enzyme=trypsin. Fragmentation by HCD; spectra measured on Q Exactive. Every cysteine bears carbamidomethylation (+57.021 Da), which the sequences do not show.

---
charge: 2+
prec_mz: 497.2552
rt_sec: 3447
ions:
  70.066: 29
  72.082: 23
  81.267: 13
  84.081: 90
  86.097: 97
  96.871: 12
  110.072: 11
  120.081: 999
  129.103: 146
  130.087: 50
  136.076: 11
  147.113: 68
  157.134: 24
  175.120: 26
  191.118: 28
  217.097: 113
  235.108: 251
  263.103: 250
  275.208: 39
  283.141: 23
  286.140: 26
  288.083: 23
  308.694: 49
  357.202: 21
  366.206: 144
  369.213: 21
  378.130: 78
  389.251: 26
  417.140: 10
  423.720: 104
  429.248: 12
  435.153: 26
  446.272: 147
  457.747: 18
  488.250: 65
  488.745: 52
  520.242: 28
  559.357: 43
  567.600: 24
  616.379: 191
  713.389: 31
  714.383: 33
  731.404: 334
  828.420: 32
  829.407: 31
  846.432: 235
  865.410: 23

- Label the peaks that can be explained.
  - 147.113: y1 +K
- 275.208: y2 +K
- 389.251: y3 +N
- 446.272: y4 +G
- 559.357: y5 +L
- 616.379: y6 +G
- 308.694: y6++
- 731.404: y7 +D
- 366.206: y7++
- 846.432: y8 +D
- 423.720: y8++
- 263.103: b2 +FD
- 378.130: b3 +D
- 435.153: b4 +G
- 129.103: y1-H2O
- 130.087: y1-NH3
- 429.248: y4-NH3
- 713.389: y7-H2O
- 714.383: y7-NH3
- 357.202: y7-H2O++
- 828.420: y8-H2O
- 829.407: y8-NH3
- 417.140: b4-H2O
- 235.108: a2
- 488.250: parent-H2O++
- 488.745: parent-NH3++
- 286.140: internal-DGL
- 288.083: internal-DDG
- 84.081: K-NH3 immonium
- 86.097: L/I immonium
- 120.081: F immonium

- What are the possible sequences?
  FDDGLGNKK
Confidence: very strong

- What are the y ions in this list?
  y1, y2, y3, y4, y5, y6, y7 and y8.

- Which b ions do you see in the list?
  b2, b3 and b4.

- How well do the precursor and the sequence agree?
  That is an error of +3.2 ppm, since the calculated m/z is 497.2536.